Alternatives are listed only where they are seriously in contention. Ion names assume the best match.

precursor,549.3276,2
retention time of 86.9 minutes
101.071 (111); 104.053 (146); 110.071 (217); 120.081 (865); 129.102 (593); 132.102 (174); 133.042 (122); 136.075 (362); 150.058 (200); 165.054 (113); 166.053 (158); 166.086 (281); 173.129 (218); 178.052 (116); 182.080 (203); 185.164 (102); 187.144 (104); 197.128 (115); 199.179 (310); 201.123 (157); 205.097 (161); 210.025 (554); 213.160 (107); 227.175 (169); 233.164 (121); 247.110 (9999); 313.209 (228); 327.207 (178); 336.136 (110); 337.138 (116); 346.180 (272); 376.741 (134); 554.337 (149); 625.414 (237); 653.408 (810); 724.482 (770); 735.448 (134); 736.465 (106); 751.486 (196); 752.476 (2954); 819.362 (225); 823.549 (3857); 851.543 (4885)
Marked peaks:
mz,ion
150.058,y1 +M
247.110,y2 +P
346.180,y3 +V
554.337,b5
653.408,b6 +V
327.207,b6(2+)
752.476,b7 +V
376.741,b7(2+)
851.543,b8 +V
735.448,b7-17
625.414,a6
724.482,a7
823.549,a8
197.128,int(VP)
101.071,Q immonium
104.053,M immonium
Call: LRVQGVVVPM [confident]
Modifications: none; Mass error: -1.9 ppm; Matched intensity: 80%; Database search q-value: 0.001; Measured neutral mass: 1096.641 Da; Specificity: one end was not made by the enzyme; Residues whose order the peaks leave open: L1-G5

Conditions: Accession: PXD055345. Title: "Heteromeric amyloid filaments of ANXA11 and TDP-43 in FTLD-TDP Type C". The origin of the sample is Homo sapiens. Recorded for this sample: material: prefrontal cortex, sarkosyl-insoluble filament extract; clinical group: FTLD-TDP type C; extract: sarkosyl-insoluble, chymotrypsin digest; fraction: 1. Digestion: chymotrypsin. Instrument = Q Exactive Plus; fragmentation = HCD.